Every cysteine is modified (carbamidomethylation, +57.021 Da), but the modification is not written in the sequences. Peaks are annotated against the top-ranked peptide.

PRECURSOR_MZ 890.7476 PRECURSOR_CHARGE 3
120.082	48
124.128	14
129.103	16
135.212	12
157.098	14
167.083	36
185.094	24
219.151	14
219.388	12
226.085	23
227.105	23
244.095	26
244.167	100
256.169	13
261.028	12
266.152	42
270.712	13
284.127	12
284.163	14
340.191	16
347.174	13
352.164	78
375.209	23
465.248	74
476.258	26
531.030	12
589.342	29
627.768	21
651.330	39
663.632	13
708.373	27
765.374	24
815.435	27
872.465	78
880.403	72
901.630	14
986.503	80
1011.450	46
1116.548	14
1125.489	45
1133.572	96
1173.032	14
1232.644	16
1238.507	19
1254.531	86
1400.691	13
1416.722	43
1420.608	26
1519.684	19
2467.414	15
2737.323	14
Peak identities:
y2 +PK: 244.17
y3 +M: 375.21
y4 +T: 476.26
y5 +I: 589.34
y7 +PE: 815.44
y8 +G: 872.47
y9 +N: 986.50
y10 +F: 1133.57
y11 +V: 1232.64
y13 +PS: 1416.72
b3 +DVH: 352.16
b4 +L: 465.25
b5 +W: 651.33
b6 +N: 765.37
b7 +D: 880.40
b8 +M: 1011.45
b9 +N: 1125.49
b10 +E: 1254.53
b10^2: 627.77
y1-H2O: 129.10
y10-NH3: 1116.55
b12-H2O: 1420.61
b13-H2O: 1519.68
internal-PS-CO: 157.10
internal-PS-H2O: 167.08
internal-PS: 185.09
internal-NE-H2O: 226.09
internal-EP: 227.11
internal-NE: 244.10
internal-PSV-H2O: 266.15
internal-GPE: 284.13
internal-PSV: 284.16
internal-PEI: 340.19
immonium F: 120.08
Matches:
  DVHLWNDMNEPSVFNGPEITMPK 0.99
PTMs: none
Elemental formula: C118H176N30O37S2
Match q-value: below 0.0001
Residues the ladder does not order: D1-H3, P11-S12, P17-E18, P22-K23

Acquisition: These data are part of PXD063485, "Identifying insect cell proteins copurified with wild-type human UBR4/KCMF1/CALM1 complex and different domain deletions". Source organism: Trichoplusia ni. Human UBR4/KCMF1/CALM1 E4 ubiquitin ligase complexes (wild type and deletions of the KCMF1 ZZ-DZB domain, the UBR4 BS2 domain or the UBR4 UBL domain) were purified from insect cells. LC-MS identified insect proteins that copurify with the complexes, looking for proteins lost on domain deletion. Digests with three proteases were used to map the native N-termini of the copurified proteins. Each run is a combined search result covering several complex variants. Sample conditions: strain: High Five cells; material: purified recombinant human UBR4/KCMF1/CALM1 complex with copurified insect proteins; extract: HisTrap affinity and size-exclusion purification. The enzyme used for digestion was trypsin. Instrument: Orbitrap Exploris 480, HCD.